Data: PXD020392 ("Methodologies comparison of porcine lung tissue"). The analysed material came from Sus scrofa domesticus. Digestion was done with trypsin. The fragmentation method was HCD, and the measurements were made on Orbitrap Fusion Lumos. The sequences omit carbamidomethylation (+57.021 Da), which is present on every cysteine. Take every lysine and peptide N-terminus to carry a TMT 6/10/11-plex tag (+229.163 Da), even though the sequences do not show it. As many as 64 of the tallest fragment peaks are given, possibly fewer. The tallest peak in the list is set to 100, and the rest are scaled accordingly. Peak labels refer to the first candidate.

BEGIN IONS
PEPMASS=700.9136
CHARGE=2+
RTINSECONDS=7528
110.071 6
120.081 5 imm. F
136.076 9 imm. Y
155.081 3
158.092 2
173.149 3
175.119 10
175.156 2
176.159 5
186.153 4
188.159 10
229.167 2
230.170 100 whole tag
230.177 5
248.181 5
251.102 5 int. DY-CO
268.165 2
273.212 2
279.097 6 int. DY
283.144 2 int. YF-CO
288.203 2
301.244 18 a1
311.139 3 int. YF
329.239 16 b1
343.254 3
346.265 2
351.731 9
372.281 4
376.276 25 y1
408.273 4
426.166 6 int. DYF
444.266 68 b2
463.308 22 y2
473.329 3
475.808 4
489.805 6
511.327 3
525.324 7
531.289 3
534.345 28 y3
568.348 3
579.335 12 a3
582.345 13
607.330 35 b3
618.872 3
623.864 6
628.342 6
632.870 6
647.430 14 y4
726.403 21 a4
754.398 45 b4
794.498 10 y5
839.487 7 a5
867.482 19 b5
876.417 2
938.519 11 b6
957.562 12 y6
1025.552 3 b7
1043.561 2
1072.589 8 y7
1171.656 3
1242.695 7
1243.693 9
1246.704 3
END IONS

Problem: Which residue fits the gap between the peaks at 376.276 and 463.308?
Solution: Peak-to-peak difference 87.032; matches serine (S), residue mass 87.032.

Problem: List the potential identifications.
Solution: VDYFIASK [99%]

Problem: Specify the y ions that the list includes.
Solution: y1, y2, y3, y4, y5, y6 and y7.

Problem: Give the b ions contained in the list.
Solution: b1, b2, b3, b4, b5, b6 and b7.

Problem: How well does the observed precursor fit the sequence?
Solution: We calculate m/z 700.9131, so the error is +0.7 ppm.